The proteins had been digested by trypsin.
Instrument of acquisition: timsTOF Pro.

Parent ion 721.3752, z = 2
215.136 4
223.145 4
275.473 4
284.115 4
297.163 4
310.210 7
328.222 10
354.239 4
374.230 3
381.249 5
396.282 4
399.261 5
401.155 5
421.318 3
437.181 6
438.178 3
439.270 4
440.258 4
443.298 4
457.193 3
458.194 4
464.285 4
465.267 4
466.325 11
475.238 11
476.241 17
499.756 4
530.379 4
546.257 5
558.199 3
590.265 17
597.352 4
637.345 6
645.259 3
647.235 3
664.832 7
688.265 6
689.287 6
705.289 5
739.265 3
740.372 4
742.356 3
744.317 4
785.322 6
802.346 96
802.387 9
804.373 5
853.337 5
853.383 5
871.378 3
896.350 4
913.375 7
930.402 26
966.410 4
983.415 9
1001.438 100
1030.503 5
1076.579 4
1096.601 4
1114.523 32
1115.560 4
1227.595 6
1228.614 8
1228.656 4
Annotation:
  475.238 y(3) +HYR
  590.265 y(4) +D
  705.289 y(5) +D
  802.346 y(6) +P
  930.402 y(7) +Q
  1001.438 y(8) +A
  1114.523 y(9) +L
  1227.595 y(10) +L
  664.832 y(11)(2+) +T
  215.136 b(2) +LT
  328.222 b(3) +L
  688.265 y(5)-NH3
  785.322 y(6)-NH3
  913.375 y(7)-NH3
  457.193 y(7)-NH3(2+)
  983.415 y(8)-H2O
  310.210 b(3)-H2O
  399.261 TLLA internal
Possible sequences:
* LTLLAQPDDHYR (0.99)
Molecular formula: C64H100N18O20; Calculated mass: 1440.7361 Da; Intensity explained: 62%; Precursor neutral mass: 1440.736 Da; Order taken from the database: H10-R12